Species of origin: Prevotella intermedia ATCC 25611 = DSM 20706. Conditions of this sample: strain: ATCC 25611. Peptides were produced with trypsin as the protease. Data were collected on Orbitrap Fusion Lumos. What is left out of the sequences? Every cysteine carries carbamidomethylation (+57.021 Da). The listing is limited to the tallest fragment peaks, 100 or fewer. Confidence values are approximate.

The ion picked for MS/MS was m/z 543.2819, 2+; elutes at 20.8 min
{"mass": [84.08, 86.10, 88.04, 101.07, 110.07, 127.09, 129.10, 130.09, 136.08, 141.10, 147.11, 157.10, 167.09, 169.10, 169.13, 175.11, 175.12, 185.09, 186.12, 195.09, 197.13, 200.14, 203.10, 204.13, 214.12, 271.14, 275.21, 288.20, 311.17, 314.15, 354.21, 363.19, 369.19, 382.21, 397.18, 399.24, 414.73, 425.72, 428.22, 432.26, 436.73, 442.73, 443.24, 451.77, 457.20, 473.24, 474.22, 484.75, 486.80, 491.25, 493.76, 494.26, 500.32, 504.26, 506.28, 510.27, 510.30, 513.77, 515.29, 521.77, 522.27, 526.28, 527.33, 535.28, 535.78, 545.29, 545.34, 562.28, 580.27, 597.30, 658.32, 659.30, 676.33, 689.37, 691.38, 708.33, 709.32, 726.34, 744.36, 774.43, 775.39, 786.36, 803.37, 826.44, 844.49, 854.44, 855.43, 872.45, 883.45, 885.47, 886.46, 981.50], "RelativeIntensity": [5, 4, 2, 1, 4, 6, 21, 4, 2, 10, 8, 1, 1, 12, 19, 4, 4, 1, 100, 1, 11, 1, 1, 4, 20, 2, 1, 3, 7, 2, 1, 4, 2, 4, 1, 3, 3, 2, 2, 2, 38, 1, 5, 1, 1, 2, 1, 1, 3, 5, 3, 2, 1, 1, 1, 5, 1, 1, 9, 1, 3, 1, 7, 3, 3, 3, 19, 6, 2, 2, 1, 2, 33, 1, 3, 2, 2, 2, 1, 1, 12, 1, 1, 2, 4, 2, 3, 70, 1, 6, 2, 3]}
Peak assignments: 147.11 = y1, 363.19 = y3, 491.25 = y4, 562.28 = y5, 676.33 = y6, 775.39 = y7, 872.45 = y8, 436.73 = y8(2+), 214.12 = b2, 311.17 = b3, 129.10 = y1-H2O, 130.09 = y1-NH3, 473.24 = y4-H2O, 474.22 = y4-NH3, 658.32 = y6-H2O, 659.30 = y6-NH3, 854.44 = y8-H2O, 428.22 = y8-NH3(2+), 506.28 = b5-H2O, 186.12 = a2, 169.13 = internal VP-CO, 197.13 = internal VP, 314.15 = internal NAQ, 382.21 = internal PVNA, 510.27 = internal PVNAQ, 597.30 = internal PVNAQS, 84.08 = Imm-K-NH3, 101.07 = Imm-Q
Possible peptides:
* NVPVNAQSEK: very strong
Precursor error: -1.9 ppm
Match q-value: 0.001
Peptide ends: one end was not made by the enzyme
Order not fixed by the main ion series: N1-V2, S8-E9